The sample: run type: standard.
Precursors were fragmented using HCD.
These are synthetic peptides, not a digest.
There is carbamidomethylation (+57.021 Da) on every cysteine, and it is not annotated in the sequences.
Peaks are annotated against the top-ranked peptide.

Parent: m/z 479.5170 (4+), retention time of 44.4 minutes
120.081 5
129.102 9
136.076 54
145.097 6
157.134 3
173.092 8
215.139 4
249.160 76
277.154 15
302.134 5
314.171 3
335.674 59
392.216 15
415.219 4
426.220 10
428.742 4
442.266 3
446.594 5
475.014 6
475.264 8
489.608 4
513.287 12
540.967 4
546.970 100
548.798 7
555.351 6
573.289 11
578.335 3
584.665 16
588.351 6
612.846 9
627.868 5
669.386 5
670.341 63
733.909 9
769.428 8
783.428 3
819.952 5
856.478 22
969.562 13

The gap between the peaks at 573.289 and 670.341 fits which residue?
The interval measures 97.052 and matches proline (P), residue mass 97.053.

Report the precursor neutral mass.
1914.039 Da, from (m/z − 1.00728) × 4.

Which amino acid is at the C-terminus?
R = arginine.

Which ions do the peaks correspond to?
mz,ion
426.220,y(3) +HNR
573.289,y(4) +F
670.341,y(5) +P
335.674,y(5)++
783.428,y(6) +I
392.216,y(6)++
548.798,y(9)++ +ALE
612.846,y(10)++ +K
669.386,y(11)++ +L
446.594,y(11)+++
733.909,y(12)++ +E
489.608,y(12)+++
769.428,y(13)++ +A
819.952,y(14)++ +T
546.970,y(14)+++
584.665,y(15)+++ +I
277.154,b(2) +YI
249.160,a(2)
475.014,prec-H2O++++
475.264,prec-NH3++++
145.097,internal TA-CO
173.092,internal TA
215.139,internal IT
302.134,internal TAE
314.171,internal AEL
415.219,internal ITAE
442.266,internal AELK
120.081,imm(F)
136.076,imm(Y)

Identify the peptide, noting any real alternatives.
YITAELKALEIPFHNR (prob. 0.99)

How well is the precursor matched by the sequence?
The m/z calculates to 479.5164, so the error is +1.3 ppm.

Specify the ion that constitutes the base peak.
At m/z 546.970: y(14)+++, corresponding to the last 14 residues (TAELKALEIPFHNR), charge 3+.

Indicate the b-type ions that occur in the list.
b2.

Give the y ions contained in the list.
y3, y4, y5, y6, y9, y10, y11, y12, y13, y14 and y15.